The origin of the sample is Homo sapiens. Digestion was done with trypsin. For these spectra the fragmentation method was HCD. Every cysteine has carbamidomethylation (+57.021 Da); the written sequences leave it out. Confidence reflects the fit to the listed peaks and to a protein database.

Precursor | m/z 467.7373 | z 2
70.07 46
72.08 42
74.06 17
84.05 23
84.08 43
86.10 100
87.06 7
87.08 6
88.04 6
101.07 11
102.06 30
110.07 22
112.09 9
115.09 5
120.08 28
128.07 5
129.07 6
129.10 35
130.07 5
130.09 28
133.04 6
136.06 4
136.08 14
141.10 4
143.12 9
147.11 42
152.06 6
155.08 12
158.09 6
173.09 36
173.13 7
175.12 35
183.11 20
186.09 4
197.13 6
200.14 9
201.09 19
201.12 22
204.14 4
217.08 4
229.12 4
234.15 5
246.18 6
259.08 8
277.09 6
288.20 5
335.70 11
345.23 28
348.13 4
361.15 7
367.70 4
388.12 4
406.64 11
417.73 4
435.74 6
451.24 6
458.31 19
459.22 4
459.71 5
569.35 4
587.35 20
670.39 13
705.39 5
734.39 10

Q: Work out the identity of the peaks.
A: 175.12 y1, 288.20 y2, 345.23 y3, 458.31 y4, 587.35 y5, 734.39 y6, 367.70 y6++, 201.09 b2, 348.13 b3, 158.09 y1-NH3, 569.35 y5-H2O, 670.39 y6-CH4SO, 335.70 y6-CH4SO++, 173.09 a2, 435.74 precursor-CH4SO++, 84.05 Imm-E-H2O, 86.10 Imm-L/I, 102.06 Imm-E, 112.09 Imm-R-NH3

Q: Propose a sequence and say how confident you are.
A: {"AEM[Oxidation]ELGLR": "confident"}

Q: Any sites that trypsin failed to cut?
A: No site was missed.

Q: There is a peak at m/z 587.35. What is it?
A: The ion y5 gives the peak at m/z 587.35; it corresponds to the last 5 residues (ELGLR), charge 1+.